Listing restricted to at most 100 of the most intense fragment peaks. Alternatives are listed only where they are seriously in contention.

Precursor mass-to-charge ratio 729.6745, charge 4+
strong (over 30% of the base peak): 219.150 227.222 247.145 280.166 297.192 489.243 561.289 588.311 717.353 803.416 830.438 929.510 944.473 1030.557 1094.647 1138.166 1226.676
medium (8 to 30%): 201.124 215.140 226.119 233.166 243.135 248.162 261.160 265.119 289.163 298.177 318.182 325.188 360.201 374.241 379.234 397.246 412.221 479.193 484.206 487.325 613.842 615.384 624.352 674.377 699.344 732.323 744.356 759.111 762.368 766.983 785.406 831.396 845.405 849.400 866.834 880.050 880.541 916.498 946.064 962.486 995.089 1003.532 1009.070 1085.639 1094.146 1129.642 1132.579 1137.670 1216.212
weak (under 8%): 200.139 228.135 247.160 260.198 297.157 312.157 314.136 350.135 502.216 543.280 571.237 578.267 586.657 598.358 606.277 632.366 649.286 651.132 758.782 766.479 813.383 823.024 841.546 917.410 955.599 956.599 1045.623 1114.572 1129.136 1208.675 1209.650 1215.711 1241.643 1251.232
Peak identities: 260.20 (y2 +LK), 374.24 (y3 +N), 487.33 (y4 +L), 615.38 (y5 +Q), 841.55 (y7 +IL), 955.60 (y8 +N), 766.48 (y13^2), 823.02 (y14^2 +L), 880.05 (y15^2 +N), 995.09 (y17^2 +VM), 1045.62 (y18^2 +T), 1094.15 (y19^2 +P), 1137.67 (y20^2 +S), 758.78 (y20^3), 1215.71 (y22^2 +GV), 1251.23 (y23^2 +A), 866.83 (y24^3 +P), 247.15 (b2 +VF), 318.18 (b3 +A), 598.36 (y5-NH3), 1085.64 (y19-NH3^2), 1129.14 (y20-NH3^2), 624.35 (b7-H2O), 830.44 (b16-H2O^2), 219.15 (a2), 226.12 (internal-PAG), 228.14 (internal-AGV), 280.17 (internal-PTV-H2O), 297.16 (internal-APAG), 298.18 (internal-PTV), 325.19 (internal-PAGV), 412.22 (internal-PAGVS), 766.98 (y13^2 iso1), 956.60 (y8 iso1), 1094.65 (y19^2 iso1), 1129.64 (y20-NH3^2 iso1), 1138.17 (y20^2 iso1), 1216.21 (y22^2 iso1)
Top hit: VFAPAGVSPTVMNLHRGILNILQLNLK
P(correct): 0.99
Modifications: none
Elemental formula: C133H223N37O34S
Monoisotopic mass: 2914.6579 Da
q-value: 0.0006
Stretches of unproven order: V1-F2, G6-V7, V11-M12, H15-L19, L26-K27

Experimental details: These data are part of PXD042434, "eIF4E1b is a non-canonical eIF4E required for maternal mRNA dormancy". Sample: Danio rerio. The proteins had been digested by trypsin. These are HCD spectra.